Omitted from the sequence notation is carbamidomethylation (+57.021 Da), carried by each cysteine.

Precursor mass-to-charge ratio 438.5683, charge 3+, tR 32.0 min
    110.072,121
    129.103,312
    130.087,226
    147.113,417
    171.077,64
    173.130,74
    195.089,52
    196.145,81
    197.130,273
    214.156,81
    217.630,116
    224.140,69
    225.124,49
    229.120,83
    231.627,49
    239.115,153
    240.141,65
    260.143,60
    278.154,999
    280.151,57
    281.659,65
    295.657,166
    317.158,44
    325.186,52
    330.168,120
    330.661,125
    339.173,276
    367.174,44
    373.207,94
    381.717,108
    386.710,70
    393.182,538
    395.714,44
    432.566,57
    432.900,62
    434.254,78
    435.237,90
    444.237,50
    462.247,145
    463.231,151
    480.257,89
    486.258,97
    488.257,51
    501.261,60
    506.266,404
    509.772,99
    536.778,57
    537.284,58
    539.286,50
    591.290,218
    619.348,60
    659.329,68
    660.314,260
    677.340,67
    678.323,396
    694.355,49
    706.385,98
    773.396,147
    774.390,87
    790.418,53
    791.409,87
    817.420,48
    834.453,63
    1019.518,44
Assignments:
147.113	y1 +K
278.154	y2 +M
393.182	y3 +N[Deamidated]
506.266	y4 +I
619.348	y5 +I
706.385	y6 +S
486.258	y8^2 +HQ
536.778	y9^2 +T
480.257	b4
129.103	y1-18
130.087	y1-17
260.143	y2-18
488.257	y4-18
817.420	y7-17
224.140	b2-18
225.124	b2-17
325.186	b3-18
462.247	b4-18
463.231	b4-17
231.627	b4-18^2
591.290	b5-17
295.657	b5-18^2
677.340	b6-18
678.323	b6-17
339.173	b6-18^2
790.418	b7-18
791.409	b7-17
395.714	b7-18^2
1019.518	b9-17
509.772	b9-18^2
214.156	a2
432.566	precursor-18^3
229.120	int(IN[Deamidated])
239.115	int(TH)
367.174	int(THQ)
110.072	immonium H
432.900	precursor-18^3 isotope
537.284	y9^2 isotope
Candidate: QLTHQSIIN[Deamidated]MK (0.99)
Modifications: deamidation on N9; Precursor mass error: +1.6 ppm; Bond coverage: 9 of 10; Protein: Cyclin-dependent kinase 13 (CDK13, Q14004); Species: Homo sapiens; Observed mass: 1312.683 Da

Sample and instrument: Taxonomy: Homo sapiens. Proteolysis was carried out with trypsin. Dissociation method: HCD.